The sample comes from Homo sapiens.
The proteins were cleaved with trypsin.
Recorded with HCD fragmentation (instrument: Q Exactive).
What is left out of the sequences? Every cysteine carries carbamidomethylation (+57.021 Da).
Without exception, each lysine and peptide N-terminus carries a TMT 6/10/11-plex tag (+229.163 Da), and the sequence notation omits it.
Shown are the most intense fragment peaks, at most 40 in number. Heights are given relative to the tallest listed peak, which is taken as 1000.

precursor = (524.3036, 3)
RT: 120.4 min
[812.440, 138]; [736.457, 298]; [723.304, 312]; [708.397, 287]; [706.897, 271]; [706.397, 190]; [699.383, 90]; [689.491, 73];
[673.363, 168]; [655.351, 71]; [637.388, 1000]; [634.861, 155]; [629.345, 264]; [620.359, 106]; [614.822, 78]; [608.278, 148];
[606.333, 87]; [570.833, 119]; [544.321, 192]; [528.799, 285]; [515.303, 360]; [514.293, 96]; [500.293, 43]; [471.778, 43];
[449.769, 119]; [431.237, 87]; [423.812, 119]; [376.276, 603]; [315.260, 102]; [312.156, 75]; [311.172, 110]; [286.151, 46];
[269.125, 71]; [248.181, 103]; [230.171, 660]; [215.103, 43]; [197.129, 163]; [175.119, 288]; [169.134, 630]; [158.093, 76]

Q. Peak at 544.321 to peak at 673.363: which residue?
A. Between the peaks lies a gap of 129.042, matching glutamate (E), for which the residue mass is 129.043.

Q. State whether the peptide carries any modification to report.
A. The answer is no.

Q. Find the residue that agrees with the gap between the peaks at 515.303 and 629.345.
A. They sit 114.042 apart, and that matches asparagine (N) (residue mass 114.043).

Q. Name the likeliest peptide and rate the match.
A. IGDNLRELQQR
Confidence: 90%
Other contenders: none

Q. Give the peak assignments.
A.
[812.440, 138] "y6-17"; [736.457, 298] "?"; [723.304, 312] "?"; [708.397, 287] "?"; [706.897, 271] "?"; [706.397, 190] "?"; [699.383, 90] "?"; [689.491, 73] "?";
[673.363, 168] "y5"; [655.351, 71] "y5-18"; [637.388, 1000] "?"; [634.861, 155] "b9(2+)"; [629.345, 264] "b4"; [620.359, 106] "?"; [614.822, 78] "y10(2+)"; [608.278, 148] "?";
[606.333, 87] "?"; [570.833, 119] "b8(2+)"; [544.321, 192] "y4"; [528.799, 285] "y8(2+)"; [515.303, 360] "b3"; [514.293, 96] "b7(2+)"; [500.293, 43] "?"; [471.778, 43] "y7(2+)";
[449.769, 119] "b6(2+)"; [431.237, 87] "y3"; [423.812, 119] "?"; [376.276, 603] "?"; [315.260, 102] "a1"; [312.156, 75] "?"; [311.172, 110] "?"; [286.151, 46] "y2-17";
[269.125, 71] "?"; [248.181, 103] "?"; [230.171, 660] "whole tag"; [215.103, 43] "?"; [197.129, 163] "?"; [175.119, 288] "y1"; [169.134, 630] "?"; [158.093, 76] "y1-17"

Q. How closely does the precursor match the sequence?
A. Error +6.3 ppm vs. calculated m/z 524.3003.